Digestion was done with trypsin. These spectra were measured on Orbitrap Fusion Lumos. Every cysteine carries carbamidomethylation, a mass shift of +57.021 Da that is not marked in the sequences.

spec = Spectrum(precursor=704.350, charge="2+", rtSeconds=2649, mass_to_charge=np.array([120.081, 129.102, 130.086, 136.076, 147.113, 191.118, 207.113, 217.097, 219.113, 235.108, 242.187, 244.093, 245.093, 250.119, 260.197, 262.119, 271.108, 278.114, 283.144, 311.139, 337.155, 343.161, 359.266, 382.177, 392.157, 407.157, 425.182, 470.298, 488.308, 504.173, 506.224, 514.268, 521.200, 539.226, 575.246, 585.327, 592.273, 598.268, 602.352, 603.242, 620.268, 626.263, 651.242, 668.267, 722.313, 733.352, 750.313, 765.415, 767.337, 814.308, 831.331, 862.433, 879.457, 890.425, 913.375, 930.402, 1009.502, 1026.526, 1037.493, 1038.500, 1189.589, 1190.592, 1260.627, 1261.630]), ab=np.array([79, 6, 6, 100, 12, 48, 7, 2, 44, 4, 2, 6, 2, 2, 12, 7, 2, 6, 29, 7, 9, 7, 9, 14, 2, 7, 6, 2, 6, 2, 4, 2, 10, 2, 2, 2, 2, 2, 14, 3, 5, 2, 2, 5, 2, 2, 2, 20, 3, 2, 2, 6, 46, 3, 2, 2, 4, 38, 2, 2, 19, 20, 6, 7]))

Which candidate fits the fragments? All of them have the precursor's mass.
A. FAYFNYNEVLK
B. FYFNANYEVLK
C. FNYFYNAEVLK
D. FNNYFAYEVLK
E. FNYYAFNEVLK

Which one? A, FAYFNYNEVLK. Tally of matched b and y ions: 12 for A, 7 for B, 7 for C, 7 for D and 8 for E.

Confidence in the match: 99%
Ions assigned:
- Imm-F, 120.081
- y1-H2O, 129.102
- y1-NH3, 130.086
- Imm-Y, 136.076
- y1, 147.113
- a2, 191.118
- internal AY-CO, 207.113
- b2, 219.113
- internal AY, 235.108
- y2-H2O, 242.187
- internal NE, 244.093
- internal NY-CO, 250.119
- y2, 260.197
- internal FN, 262.119
- internal NY, 278.114
- internal YF-CO, 283.144
- internal YF, 311.139
- internal NEV, 343.161
- y3, 359.266
- b3, 382.177
- internal NYN, 392.157
- internal YNE, 407.157
- internal YFN, 425.182
- y4-H2O, 470.298
- y4, 488.308
- internal YNEV, 506.224
- internal NYNE, 521.200
- internal FNYN, 539.226
- y5-NH3, 585.327
- y5, 602.352
- b5-NH3, 626.263
- y6, 765.415
- y7-NH3, 862.433
- y7, 879.457
- y8-NH3, 1009.502
- y8, 1026.526
- y9, 1189.589
- y9 13C, 1190.592
- y10, 1260.627
- y10 13C, 1261.630